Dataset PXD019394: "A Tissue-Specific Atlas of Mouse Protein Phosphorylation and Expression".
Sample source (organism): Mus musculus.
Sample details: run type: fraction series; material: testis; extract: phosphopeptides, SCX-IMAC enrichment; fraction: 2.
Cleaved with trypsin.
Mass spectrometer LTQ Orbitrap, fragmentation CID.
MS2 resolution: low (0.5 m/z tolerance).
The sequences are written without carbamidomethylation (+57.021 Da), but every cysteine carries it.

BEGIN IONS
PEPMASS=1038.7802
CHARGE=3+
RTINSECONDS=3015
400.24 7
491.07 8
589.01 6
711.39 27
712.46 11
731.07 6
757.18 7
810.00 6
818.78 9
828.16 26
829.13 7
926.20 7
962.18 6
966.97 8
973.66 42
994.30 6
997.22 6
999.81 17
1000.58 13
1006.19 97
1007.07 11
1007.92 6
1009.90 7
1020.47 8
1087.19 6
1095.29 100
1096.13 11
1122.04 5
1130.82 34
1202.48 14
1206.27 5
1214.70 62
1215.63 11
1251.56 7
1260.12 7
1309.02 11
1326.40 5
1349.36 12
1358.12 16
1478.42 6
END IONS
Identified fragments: y3 at 400.24 | b5-H3PO4 at 589.01 | y6 at 711.39 | y6 iso1 at 712.46 | b7-H3PO4 at 757.18 | y15(2+) at 818.78 | b8-H3PO4 at 828.16 | b8-H3PO4 iso1 at 829.13 | b8 at 926.20 | b18-H3PO4(2+) at 973.66 | y18(2+) at 997.22 | precursor-H3PO4(3+) at 1006.19 | y20(2+) at 1095.29 | y21(2+) at 1130.82 | b22(2+) or b23-H3PO4(2+) at 1202.48 | y23(2+) at 1214.70 | b25-H3PO4(2+) at 1309.02 | b25(2+) at 1358.12 | b13 at 1478.42
Possible sequences: {"S[+79.9663]QS[+79.9663]GS[+79.9663]PAAPVEQVVIHTDTSGDPTLPQR": 0.85, "something else": 0.15}
Modified residues: phosphorylation on S1, phosphorylation on S3 and phosphorylation on S5
Elemental formula: C121H199N36O54P3
Precursor mass error: +1.4 ppm
Matched intensity: 74%
Species: Mus musculus
Neutral mass: 3113.319 Da
Residues whose order the peaks leave open: S1-S5, P6-A7, P9-V10, E11-V13, V14-D22, P23-L25, P26-R28